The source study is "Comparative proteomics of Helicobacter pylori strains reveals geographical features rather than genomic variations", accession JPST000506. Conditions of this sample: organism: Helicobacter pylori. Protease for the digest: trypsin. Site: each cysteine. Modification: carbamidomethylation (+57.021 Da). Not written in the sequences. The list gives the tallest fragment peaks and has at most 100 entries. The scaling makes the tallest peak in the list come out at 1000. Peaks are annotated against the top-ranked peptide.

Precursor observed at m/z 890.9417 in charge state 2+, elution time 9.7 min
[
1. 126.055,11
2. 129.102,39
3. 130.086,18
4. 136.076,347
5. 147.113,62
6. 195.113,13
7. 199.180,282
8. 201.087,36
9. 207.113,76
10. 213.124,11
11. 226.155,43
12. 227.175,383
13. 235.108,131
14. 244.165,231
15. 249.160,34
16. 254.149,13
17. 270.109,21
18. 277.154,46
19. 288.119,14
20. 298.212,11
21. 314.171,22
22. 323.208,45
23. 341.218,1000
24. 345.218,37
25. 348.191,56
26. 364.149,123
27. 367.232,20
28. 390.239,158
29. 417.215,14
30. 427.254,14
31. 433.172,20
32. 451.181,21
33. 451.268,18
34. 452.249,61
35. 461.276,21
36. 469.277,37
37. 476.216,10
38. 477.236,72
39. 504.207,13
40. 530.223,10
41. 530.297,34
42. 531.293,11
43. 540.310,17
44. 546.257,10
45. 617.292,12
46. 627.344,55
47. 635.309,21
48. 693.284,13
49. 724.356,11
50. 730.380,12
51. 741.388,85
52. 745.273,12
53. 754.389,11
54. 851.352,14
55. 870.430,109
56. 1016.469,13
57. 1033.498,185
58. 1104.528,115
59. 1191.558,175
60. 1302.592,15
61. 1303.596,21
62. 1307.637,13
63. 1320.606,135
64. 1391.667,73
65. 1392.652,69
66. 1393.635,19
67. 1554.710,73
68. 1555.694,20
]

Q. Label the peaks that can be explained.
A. 129.102 = y1-H2O, 130.086 = y1-NH3, 136.076 = immonium Y, 147.113 = y1, 195.113 = internal PP, 199.180 = a2, 201.087 = internal AE, 207.113 = internal YA-CO, 226.155 = y2-H2O, 227.175 = b2, 235.108 = internal YA, 244.165 = y2, 249.160 = internal LY-CO, 277.154 = internal LY, 323.208 = y3-H2O, 341.218 = y3, 348.191 = internal LYA, 364.149 = internal YAE, 390.239 = b3, 451.268 = y4-H2O, 452.249 = y4-NH3, 461.276 = b4, 469.277 = y4, 477.236 = internal LYAE, 1191.558 = y11, 1302.592 = y12-H2O, 1303.596 = y12-H2O iso1, 1320.606 = y12, 1554.710 = y14

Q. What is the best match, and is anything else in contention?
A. ILYAEGAYENSTQPPK - very strong, 99%

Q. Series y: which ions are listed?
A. y1, y2, y3, y4, y11, y12 and y14.